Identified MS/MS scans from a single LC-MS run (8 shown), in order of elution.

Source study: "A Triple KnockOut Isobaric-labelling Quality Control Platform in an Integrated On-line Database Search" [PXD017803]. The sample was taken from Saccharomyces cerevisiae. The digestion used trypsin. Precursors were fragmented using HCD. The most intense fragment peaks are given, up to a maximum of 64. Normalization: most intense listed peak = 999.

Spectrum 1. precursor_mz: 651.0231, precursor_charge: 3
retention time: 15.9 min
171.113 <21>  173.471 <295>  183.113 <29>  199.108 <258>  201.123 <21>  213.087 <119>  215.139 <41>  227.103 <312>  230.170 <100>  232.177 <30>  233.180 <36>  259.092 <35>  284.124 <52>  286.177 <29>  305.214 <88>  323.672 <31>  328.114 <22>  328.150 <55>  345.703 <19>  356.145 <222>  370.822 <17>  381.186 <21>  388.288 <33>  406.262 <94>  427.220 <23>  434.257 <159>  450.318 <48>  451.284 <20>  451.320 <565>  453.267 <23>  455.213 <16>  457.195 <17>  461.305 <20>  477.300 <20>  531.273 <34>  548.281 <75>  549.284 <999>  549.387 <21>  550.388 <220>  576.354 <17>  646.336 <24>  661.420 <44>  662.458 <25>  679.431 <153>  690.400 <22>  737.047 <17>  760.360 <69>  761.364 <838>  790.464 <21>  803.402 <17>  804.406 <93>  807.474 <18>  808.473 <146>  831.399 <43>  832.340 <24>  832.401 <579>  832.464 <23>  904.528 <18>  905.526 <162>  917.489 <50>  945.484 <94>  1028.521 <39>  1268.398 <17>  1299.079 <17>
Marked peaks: 451.32 y1 +K[iTRAQ8plex] | 550.39 y2 +V | 679.43 y3 +E | 808.47 y4 +E | 905.53 y5 +P | 453.27 y5(2+) | 434.26 b1 +[iTRAQ8plex]-E | 549.28 b2 +D | 646.34 b3 +P | 761.36 b4 +D | 832.40 b5 +A | 945.48 b6 +L | 661.42 y3-H2O | 790.46 y4-H2O | 531.27 b2-H2O | 1028.52 b7-H2O | 406.26 a1 | 804.41 a5 | 917.49 a6 | 171.11 internal-TP-CO | 199.11 internal-TP | 213.09 internal-DP | 215.14 internal-LT | 227.10 internal-PE | 259.09 internal-EE | 284.12 internal-PDA | 286.18 internal-ALT | 328.11 internal-DPD | 328.15 internal-TPE | 356.15 internal-PEE | 455.21 internal-PEEV | 457.20 internal-TPEE | 305.21 cleaved tag
Top candidate: [iTRAQ8plex]-EDPDALTPEEVK[iTRAQ8plex]
Estimated confidence: secure
Cleavages seen: 11 of 11
Source protein: C-1-tetrahydrofolate synthase, mitochondrial (MIS1, P09440)
Location: 534-545

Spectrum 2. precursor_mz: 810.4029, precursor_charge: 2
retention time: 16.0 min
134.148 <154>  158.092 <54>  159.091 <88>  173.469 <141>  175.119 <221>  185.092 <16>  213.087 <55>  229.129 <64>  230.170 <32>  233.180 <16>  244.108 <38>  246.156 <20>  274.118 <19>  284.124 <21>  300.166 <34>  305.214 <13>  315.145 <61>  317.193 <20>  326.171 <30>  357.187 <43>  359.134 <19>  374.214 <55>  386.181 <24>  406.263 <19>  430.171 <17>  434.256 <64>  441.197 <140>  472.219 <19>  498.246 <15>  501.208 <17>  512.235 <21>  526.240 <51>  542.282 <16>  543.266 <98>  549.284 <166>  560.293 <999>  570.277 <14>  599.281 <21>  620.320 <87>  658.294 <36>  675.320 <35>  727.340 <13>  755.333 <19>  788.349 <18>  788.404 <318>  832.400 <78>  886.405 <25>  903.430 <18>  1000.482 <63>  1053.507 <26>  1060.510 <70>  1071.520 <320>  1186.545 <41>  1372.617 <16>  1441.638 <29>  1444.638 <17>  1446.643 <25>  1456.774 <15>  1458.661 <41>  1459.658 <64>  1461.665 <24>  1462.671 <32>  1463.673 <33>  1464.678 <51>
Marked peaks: 175.12 y1 +R | 246.16 y2 +A | 317.19 y3 +A | 374.21 y4 +G | 560.29 y5 +W | 675.32 y6 +D | 788.40 y7 +L | 903.43 y8 +D | 1000.48 y9 +P | 1071.52 y10 +A | 1186.55 y11 +D | 434.26 b1 +[iTRAQ8plex]-E | 549.28 b2 +D | 620.32 b3 +A | 832.40 b5 +PD | 1060.51 b7 +LD | 158.09 y1-NH3 | 229.13 y2-NH3 | 300.17 y3-NH3 | 357.19 y4-NH3 | 543.27 y5-NH3 | 658.29 y6-NH3 | 886.41 y8-NH3 | 1053.51 y10-H2O | 406.26 a1 | 185.09 internal-PD-CO | 213.09 internal-PD | 244.11 internal-WG | 284.12 internal-DAP | 315.15 internal-WGA | 326.17 internal-PDL | 359.13 internal-DWG | 386.18 internal-WGAA | 430.17 internal-DWGA | 441.20 internal-PDLD | 472.22 internal-LDWG | 159.09 imm(W) | 305.21 cleaved tag
Top candidate: [iTRAQ8plex]-EDAPDLDWGAAR
Estimated confidence: secure
Cleavages seen: 11 of 11
Source protein: Eukaryotic translation initiation factor 4B (TIF3, P34167)
Location: 207-218

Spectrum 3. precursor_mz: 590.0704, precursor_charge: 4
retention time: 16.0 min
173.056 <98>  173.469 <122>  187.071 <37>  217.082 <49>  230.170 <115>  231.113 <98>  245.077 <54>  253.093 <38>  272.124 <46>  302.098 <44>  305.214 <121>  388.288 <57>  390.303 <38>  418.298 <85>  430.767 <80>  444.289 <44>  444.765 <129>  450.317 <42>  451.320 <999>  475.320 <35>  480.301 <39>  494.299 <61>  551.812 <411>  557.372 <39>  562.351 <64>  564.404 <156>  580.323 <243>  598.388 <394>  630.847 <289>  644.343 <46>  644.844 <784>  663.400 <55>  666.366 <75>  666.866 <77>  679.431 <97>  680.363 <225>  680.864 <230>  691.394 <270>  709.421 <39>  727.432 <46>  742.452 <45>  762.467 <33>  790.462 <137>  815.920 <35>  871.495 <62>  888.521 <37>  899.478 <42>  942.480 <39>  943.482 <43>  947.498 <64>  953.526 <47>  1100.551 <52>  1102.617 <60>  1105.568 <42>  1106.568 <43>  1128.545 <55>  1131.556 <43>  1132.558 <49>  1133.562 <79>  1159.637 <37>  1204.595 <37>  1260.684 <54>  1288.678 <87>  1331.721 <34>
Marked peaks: 451.32 y1 +K[iTRAQ8plex] | 598.39 y2 +F | 727.43 y3 +E | 899.48 y5 +GD | 888.52 b5 | 444.77 b5(2+) | 494.30 b6(2+) +V | 1102.62 b7 +D | 551.81 b7(2+) | 1159.64 b8 +G | 580.32 b8(2+) | 1288.68 b9 +E | 644.84 b9(2+) | 680.36 b10(2+) +A | 815.92 b13(2+) +VGD | 709.42 y3-H2O | 557.37 b2-NH3 | 742.45 b4-NH3 | 871.50 b5-NH3 | 1260.68 a9 | 173.06 internal-DG | 187.07 internal-GE | 217.08 internal-DE-CO | 245.08 internal-DE | 272.12 internal-VDG | 302.10 internal-DGE | 305.21 cleaved tag | 680.86 b10(2+) M+1
Top candidate: [iTRAQ8plex]-RIGQEVDGEAVGDEFK[iTRAQ8plex]
Estimated confidence: secure
Cleavages seen: 10 of 15
Source protein: Small ribosomal subunit protein eS6A (RPS6A, P0CX37)
Location: 31-46

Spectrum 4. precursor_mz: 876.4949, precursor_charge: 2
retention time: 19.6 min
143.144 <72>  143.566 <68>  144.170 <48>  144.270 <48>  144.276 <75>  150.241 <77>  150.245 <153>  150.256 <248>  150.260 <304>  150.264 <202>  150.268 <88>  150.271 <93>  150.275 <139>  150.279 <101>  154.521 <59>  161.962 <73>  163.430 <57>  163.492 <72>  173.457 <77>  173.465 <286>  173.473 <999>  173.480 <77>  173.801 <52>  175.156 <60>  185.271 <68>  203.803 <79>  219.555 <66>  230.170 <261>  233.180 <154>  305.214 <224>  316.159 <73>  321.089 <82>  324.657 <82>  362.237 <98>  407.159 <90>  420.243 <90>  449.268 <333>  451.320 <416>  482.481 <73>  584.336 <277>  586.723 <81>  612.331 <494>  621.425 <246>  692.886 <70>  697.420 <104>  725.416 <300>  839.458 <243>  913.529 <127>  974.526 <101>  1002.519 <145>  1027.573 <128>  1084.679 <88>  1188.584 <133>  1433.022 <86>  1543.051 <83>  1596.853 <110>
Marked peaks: 451.32 y1 +K[iTRAQ8plex] | 621.43 y3 +GL | 913.53 y5 +YE | 1027.57 y6 +N | 362.24 b1 +[iTRAQ8plex]-G | 449.27 b2 +S | 612.33 b3 +Y | 725.42 b4 +I | 839.46 b5 +N | 1002.52 b6 +Y | 1188.58 b8 +EG | 584.34 a3 | 697.42 a4 | 974.53 a6 | 407.16 internal-NYE | 305.21 cleaved tag
Top candidate: [iTRAQ8plex]-GSYINYEGLK[iTRAQ8plex]
Estimated confidence: secure
Cleavages seen: 9 of 9
Source protein: Vacuolar transporter chaperone complex subunit 2 (VTC2, P43585)
Location: 17-26

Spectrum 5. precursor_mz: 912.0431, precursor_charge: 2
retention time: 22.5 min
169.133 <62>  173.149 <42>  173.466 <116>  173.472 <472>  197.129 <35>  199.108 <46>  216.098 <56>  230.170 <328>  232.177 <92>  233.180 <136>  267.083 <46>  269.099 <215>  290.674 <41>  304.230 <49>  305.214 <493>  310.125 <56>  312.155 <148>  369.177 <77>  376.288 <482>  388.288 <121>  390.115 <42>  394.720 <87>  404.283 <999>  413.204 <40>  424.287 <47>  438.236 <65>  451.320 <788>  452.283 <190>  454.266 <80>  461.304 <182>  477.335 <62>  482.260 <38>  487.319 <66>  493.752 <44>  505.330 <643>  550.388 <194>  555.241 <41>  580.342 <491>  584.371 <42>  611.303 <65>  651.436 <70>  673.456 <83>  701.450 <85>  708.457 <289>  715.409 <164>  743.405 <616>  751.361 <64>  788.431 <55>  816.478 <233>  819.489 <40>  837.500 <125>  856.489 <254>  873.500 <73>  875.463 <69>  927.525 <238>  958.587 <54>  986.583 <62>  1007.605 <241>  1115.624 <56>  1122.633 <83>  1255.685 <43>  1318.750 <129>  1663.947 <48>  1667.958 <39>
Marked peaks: 451.32 y1 +K[iTRAQ8plex] | 550.39 y2 +V | 651.44 y3 +T | 708.46 y4 +G | 837.50 y5 +E | 1007.61 y7 +GL | 1122.63 y8 +D | 1318.75 y10 +PV | 404.28 b1 +[iTRAQ8plex]-V | 505.33 b2 +T | 701.45 b4 +PV | 816.48 b5 +D | 873.50 b6 +G | 986.58 b7 +L | 1115.62 b8 +E | 819.49 y5-H2O | 487.32 b2-H2O | 584.37 b3-H2O | 1255.69 b10-H2O | 376.29 a1 | 477.34 a2 | 673.46 a4 | 958.59 a7 | 169.13 internal-PV-CO | 197.13 internal-PV | 199.11 internal-TP | 312.16 internal-PVD | 369.18 internal-PVDG | 413.20 internal-TPVD | 482.26 internal-PVDGL | 611.30 internal-PVDGLE | 305.21 cleaved tag
Top candidate: [iTRAQ8plex]-VTPVDGLEGTVK[iTRAQ8plex]
Estimated confidence: secure
Cleavages seen: 10 of 11
Source protein: Dihydrolipoyl dehydrogenase, mitochondrial (LPD1, P09624)
Location: 149-160

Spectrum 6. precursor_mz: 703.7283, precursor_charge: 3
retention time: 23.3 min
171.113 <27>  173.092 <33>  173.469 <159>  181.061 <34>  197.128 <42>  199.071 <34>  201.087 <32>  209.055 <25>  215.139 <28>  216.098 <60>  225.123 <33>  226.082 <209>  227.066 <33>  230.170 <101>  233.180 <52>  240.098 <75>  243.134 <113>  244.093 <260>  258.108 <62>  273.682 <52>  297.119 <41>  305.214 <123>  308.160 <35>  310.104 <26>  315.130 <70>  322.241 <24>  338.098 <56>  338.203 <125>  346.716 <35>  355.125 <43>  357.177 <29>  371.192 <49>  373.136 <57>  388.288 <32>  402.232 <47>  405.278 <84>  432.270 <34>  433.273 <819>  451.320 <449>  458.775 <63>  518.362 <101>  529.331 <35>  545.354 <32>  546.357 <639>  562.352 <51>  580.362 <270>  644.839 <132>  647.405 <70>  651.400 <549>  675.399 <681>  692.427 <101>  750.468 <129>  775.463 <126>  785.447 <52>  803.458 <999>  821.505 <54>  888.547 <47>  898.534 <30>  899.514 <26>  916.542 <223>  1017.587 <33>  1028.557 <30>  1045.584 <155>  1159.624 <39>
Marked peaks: 451.32 y1 +K[iTRAQ8plex] | 580.36 y2 +E | 651.40 y3 +A | 750.47 y4 +V | 821.51 y5 +A | 433.27 b1 +[iTRAQ8plex]-Q | 546.36 b2 +I | 675.40 b3 +E | 803.46 b4 +Q | 916.54 b5 +L | 1045.58 b6 +E | 1159.62 b7 +N | 562.35 y2-H2O | 529.33 b2-NH3 | 785.45 b4-H2O | 898.53 b5-H2O | 899.51 b5-NH3 | 1028.56 b6-NH3 | 405.28 a1 | 518.36 a2 | 647.41 a3 | 775.46 a4 | 888.55 a5 | 1017.59 a6 | 171.11 internal-AV | 173.09 internal-EA-CO | 201.09 internal-EA | 215.14 internal-IE-CO | 216.10 internal-EN-CO | 225.12 internal-IE-H2O | 226.08 internal-EN-H2O | 240.10 internal-EQ-H2O | 243.13 internal-IE | 244.09 internal-EN | 258.11 internal-EQ | 297.12 internal-NEA-H2O | 315.13 internal-NEA | 355.13 internal-ENE-H2O | 357.18 internal-LEN | 371.19 internal-IEQ | 373.14 internal-ENE | 305.21 cleaved tag
Top candidate: [iTRAQ8plex]-QIEQLENEAVAEK[iTRAQ8plex]
Estimated confidence: secure
Cleavages seen: 12 of 12
Source protein: U3 small nucleolar RNA-associated protein MPP10 (MPP10, P47083)
Location: 310-322

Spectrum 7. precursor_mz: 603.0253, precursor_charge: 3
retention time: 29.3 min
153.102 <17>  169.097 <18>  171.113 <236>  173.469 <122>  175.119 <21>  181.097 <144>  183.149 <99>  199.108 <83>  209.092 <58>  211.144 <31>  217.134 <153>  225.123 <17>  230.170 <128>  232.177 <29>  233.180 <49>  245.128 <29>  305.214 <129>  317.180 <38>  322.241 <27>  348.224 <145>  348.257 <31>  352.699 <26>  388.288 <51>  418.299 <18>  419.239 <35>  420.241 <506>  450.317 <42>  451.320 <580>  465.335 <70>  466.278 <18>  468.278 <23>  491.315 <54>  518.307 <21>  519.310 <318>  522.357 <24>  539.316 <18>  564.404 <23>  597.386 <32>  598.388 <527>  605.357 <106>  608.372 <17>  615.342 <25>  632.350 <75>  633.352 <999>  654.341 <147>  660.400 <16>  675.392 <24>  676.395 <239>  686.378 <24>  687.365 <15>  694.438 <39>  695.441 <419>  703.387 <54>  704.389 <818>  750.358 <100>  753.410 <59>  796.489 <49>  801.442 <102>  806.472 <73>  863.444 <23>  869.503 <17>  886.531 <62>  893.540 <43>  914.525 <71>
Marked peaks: 451.32 y1 +K[iTRAQ8plex] | 598.39 y2 +F | 695.44 y3 +P | 348.22 y3(2+) | 796.49 y4 +T | 893.54 y5 +P | 420.24 b1 +[iTRAQ8plex]-D | 519.31 b2 +V | 633.35 b3 +N | 704.39 b4 +A | 801.44 b5 +P | 914.53 b6 +L | 615.34 b3-H2O | 686.38 b4-H2O | 687.37 b4-NH3 | 491.32 a2 | 605.36 a3 | 676.40 a4 | 886.53 a6 | 169.10 internal-AP | 171.11 internal-PT-CO | 181.10 internal-PT-H2O | 183.15 internal-PL-CO | 199.11 internal-PT | 211.14 internal-PL | 217.13 internal-PF-CO | 245.13 internal-PF | 305.21 cleaved tag
Top candidate: [iTRAQ8plex]-DVNAPLPTPFK[iTRAQ8plex]
Estimated confidence: secure
Cleavages seen: 10 of 10
Source protein: 26S proteasome regulatory subunit RPN2 (RPN2, P32565)
Location: 925-935

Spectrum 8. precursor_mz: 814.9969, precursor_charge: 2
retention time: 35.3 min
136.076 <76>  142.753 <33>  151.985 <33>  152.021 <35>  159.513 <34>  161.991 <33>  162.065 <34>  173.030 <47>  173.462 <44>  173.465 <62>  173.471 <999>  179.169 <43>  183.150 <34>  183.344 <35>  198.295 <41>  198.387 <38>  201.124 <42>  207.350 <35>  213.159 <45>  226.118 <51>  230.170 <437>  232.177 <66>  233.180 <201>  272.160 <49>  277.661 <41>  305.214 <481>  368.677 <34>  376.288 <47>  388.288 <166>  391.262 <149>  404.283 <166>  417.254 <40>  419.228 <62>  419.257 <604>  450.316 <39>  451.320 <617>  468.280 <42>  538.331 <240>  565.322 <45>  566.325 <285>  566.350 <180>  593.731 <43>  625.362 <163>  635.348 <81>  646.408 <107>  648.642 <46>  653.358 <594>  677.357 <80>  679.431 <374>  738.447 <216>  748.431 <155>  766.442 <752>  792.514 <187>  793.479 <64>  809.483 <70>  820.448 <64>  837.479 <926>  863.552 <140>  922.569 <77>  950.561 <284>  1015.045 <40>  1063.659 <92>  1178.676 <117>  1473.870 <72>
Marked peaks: 451.32 y1 +K[iTRAQ8plex] | 566.35 y2 +D | 679.43 y3 +I | 792.51 y4 +I | 863.55 y5 +A | 419.26 b1 +[iTRAQ8plex]-N | 566.33 b2 +F | 653.36 b3 +S | 766.44 b4 +L | 837.48 b5 +A | 950.56 b6 +I | 1178.68 b8 +ID | 635.35 b3-H2O | 748.43 b4-H2O | 820.45 b5-NH3 | 391.26 a1 | 538.33 a2 | 625.36 a3 | 738.45 a4 | 809.48 a5 | 922.57 a6 | 201.12 internal-SL | 272.16 internal-SLA | 419.23 internal-FSLA | 305.21 cleaved tag
Top candidate: [iTRAQ8plex]-NFSLAIIDK[iTRAQ8plex]
Estimated confidence: secure
Cleavages seen: 8 of 8
Source protein: Proteasome subunit beta type-7 (PRE4, P30657)
Location: 227-235